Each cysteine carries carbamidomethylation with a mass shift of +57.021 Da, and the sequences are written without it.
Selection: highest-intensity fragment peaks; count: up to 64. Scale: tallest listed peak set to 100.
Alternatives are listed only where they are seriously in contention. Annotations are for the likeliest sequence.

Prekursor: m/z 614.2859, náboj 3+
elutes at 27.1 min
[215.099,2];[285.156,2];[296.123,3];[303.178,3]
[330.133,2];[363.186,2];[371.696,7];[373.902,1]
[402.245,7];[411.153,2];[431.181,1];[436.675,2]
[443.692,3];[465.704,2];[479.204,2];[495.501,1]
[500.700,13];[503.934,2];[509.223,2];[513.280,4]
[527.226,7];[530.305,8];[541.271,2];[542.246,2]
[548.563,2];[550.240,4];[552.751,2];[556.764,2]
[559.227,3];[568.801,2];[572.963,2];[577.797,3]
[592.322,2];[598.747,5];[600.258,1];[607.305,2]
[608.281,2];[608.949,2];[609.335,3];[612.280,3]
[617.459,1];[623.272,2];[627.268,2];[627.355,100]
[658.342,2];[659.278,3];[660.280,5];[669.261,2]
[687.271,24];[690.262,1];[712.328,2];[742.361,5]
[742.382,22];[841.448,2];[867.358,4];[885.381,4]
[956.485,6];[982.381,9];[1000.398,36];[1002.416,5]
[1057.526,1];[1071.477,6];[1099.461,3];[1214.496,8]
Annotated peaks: y2+ 303.178 | y3+ 402.245 | y4+ 530.305 | y5+ 627.355 | y6+ 742.382 | y6++ 371.696 | y7+ 841.448 | y8+ 956.485 | y9+ 1057.526 | y10++ 577.797 | b6+ 687.271 | b8+ 885.381 | b9+ 1000.398 | b9++ 500.700 | b10+ 1099.461 | b10++ 550.240 | b11+ 1214.496 | y4-NH3+ 513.280 | y6-NH3++ 363.186 | b6-H2O+ 669.261 | b8-H2O+ 867.358 | b9-H2O+ 982.381 | b11-H2O++ 598.747 | a6+ 659.278 | a10+ 1071.477 | prec-H2O+++ 608.281
Assignment: TGDHFEPTDVDPQVQR
Est. probability: 0.99
Mods: none
Formula: C78H117N23O29
Error: -1.6 ppm
Backbone bonds with an ion: 9 of 15
Protein: Uncharacterized protein (CCNA_02105, A0A0H3CB42)
Residues: 11-26
Organism: Caulobacter vibrioides
Neutral mass: 1839.836 Da

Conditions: organism=Caulobacter vibrioides NA1000. Recorded for this sample: strain: NA1000; material: whole cells. Protein digestion was performed with trypsin. For these measurements the instrument was timsTOF Pro.